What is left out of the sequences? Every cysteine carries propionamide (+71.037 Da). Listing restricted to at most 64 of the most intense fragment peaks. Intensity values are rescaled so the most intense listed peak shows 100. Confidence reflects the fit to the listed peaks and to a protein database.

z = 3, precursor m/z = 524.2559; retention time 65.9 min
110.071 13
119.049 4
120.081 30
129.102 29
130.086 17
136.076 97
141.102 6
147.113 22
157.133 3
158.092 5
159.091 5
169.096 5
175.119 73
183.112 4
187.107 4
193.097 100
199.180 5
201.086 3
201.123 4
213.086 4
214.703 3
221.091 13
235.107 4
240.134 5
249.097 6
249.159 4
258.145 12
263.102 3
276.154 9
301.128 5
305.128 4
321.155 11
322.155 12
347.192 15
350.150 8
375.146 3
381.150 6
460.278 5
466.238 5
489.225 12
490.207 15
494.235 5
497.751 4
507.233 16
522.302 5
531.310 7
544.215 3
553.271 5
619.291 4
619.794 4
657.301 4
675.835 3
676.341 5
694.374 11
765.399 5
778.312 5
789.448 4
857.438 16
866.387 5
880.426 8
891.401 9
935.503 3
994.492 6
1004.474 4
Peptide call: GYIDQHYYAIAEK
How sure: very high, 99%
Formula: C73H103N17O22
Calculated monoisotopic mass: 1569.7464 Da
Explained intensity: 58%
Bond coverage: 10 of 12
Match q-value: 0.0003
From protein: Nucleoside-diphosphate kinase (PANT1444_LOCUS9086, A0A7S0EJZ2)
Residues: 55-67
Neutral mass: 1569.746 Da
Assigned peaks:
y1	147.113
y2	276.154
y3	347.192
y4	460.278
y5	531.310
y6	694.374
y7	857.438
y8	994.492
y8 2+	497.751
y10 2+	619.291
y11 2+	675.835
b2	221.091
y1-H2O	129.102
y1-NH3	130.086
y2-H2O	258.145
y9-NH3 2+	553.271
a2	193.097
internal AE	201.086
internal YA	235.107
internal HY	301.128
internal DQH	381.150
internal IDQH	494.235
internal DQHY	544.215
immonium H	110.071
immonium Y	136.076
y10 2+ isotope	619.794
y11 2+ isotope	676.341

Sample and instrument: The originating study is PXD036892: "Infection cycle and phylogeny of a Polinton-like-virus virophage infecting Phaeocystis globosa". Digest: trypsin. Dissociation method: HCD.